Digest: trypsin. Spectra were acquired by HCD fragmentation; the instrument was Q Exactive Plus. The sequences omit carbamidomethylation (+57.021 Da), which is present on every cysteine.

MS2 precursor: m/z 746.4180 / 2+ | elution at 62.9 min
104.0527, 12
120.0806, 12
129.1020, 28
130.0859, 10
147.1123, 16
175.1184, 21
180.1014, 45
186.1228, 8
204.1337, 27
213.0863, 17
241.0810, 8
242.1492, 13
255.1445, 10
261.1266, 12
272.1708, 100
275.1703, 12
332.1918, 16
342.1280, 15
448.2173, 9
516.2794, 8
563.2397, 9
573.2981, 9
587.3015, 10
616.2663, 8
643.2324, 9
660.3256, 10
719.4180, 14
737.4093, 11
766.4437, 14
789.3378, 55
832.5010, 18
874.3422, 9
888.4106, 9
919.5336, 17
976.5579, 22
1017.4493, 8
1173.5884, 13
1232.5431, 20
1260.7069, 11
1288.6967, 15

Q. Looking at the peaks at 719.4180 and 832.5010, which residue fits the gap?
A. A difference of 113.0830 is observed; it matches leucine or isoleucine (L/I), residue mass 113.0841.

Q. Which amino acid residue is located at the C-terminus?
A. Lysine (K)

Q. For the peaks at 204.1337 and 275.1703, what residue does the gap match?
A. Spacing 71.0366 -> alanine (A), residue mass 71.0371.

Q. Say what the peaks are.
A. 129.1020 is y1-18 | 130.0859 is y1-17 | 147.1123 is y1 | 186.1228 is y2-18 | 204.1337 is y2 | 275.1703 is y3 | 332.1918 is y4 | 516.2794 is y6 | 573.2981 is y7 | 660.3256 is y8 | 719.4180 is b7 | 737.4093 is precursor-18^2 | 832.5010 is b8 | 919.5336 is b9 | 976.5579 is b10 | 1260.7069 is a14 | 1288.6967 is b14

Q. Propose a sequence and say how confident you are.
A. (+42.01)-AGPRPVVLSGPSGAGK
Confidence: 0.99